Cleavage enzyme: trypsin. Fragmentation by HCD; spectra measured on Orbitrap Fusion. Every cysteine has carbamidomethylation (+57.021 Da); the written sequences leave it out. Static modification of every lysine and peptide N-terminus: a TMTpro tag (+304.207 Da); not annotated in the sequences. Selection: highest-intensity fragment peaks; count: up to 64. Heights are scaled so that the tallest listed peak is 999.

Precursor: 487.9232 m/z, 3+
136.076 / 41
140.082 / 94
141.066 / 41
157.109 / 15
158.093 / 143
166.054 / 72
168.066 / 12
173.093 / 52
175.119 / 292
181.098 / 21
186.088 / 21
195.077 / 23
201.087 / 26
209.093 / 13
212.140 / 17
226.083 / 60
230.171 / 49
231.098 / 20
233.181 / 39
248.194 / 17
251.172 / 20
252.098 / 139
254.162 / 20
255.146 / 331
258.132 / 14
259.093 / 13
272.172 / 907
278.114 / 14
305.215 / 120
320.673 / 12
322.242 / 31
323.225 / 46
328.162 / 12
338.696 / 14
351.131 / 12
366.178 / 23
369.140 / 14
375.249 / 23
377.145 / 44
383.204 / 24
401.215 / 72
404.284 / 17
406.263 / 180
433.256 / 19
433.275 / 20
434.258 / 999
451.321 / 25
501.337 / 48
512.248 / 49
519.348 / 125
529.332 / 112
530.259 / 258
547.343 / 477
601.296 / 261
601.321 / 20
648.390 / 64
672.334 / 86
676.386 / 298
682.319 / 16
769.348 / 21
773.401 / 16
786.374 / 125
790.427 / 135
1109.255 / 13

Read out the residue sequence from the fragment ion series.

The precursor has m/z 487.9232 and charge 3+, which gives a neutral mass of 1460.748 Da.

y series, reading in from the C-terminus, initial value water plus a proton (19.018):
y1 175.119: +156.101 = R
y2 272.172: +97.053 = P
y3 401.215: +129.043 = E
y4 530.259: +129.044 = E
y5 601.296: +71.037 = A
y6 672.334: +71.038 = A
y7 786.374: +114.040 = N
MH+ - last y ion: 675.38 = residues left unassigned

We read the b series from the N-terminus, starting from a proton (1.007):
b1 434.258: +433.251 = E with the terminal +304.21
b2 547.343: +113.085 = L/I
b3 676.386: +129.043 = E
b4 790.427: +114.041 = N

The peptide EIENAAEEPR is the match, with a theoretical mass of 1460.743 Da. The masses do not tell L from I, so that choice is not read from the ladders.

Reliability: 99%
What each peak is: b(1) at 434.258, y(2) at 272.172, b(2) at 547.343, y(2)-NH3 at 255.146, b(3) at 676.386, y(1) at 175.119, y(5) at 601.296, y(4) at 530.259, a(1) at 406.263, y(1)-NH3 at 158.093, b(4) at 790.427, y(7) at 786.374, a(2) at 519.348, intact tag at 305.215, b(2)-H2O at 529.332, y(6) at 672.334, y(3) at 401.215, a(3) at 648.390, internal AE-CO at 173.093, y(4)-H2O at 512.248, internal AE at 201.087, y(3)-H2O at 383.204, internal NA at 186.088, y(7)-NH3 at 769.348, internal EE-CO at 231.098, y(2)-H2O at 254.162, b(4)-NH3 at 773.401, y(1)-H2O at 157.109, internal EE at 259.093